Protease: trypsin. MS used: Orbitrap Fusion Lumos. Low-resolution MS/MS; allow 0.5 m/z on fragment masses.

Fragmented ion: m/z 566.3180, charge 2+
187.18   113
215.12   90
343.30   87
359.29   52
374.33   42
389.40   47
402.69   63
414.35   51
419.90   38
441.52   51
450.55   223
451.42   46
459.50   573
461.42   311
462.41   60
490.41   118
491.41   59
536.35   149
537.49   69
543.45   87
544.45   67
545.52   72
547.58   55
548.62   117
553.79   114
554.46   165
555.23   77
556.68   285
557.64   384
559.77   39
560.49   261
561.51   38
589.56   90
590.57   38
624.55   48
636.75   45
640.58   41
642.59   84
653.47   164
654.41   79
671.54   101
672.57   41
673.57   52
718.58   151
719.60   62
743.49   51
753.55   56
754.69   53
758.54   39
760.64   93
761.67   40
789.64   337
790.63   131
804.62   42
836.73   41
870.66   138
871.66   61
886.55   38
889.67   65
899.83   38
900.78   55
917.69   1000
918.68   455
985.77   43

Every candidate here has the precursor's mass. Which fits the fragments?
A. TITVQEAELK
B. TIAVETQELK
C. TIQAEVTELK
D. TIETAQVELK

C, which is TIQAEVTELK. Matched ions (b and y): 10 for A, 7 for B, 15 for C and 6 for D.

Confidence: near certain, 99%
Peaks accounted for:
187.18,a2
343.30,b3
389.40,y3
414.35,b4
450.55,y8-H2O(2+)
459.50,y8(2+)
490.41,y4
543.45,b5
557.64,p-H2O(2+)
589.56,y5
590.57,y5 M+1
624.55,b6-H2O
642.59,b6
718.58,y6
719.60,y6 M+1
743.49,b7
789.64,y7
790.63,y7 M+1
917.69,y8
918.68,y8 M+1
985.77,b9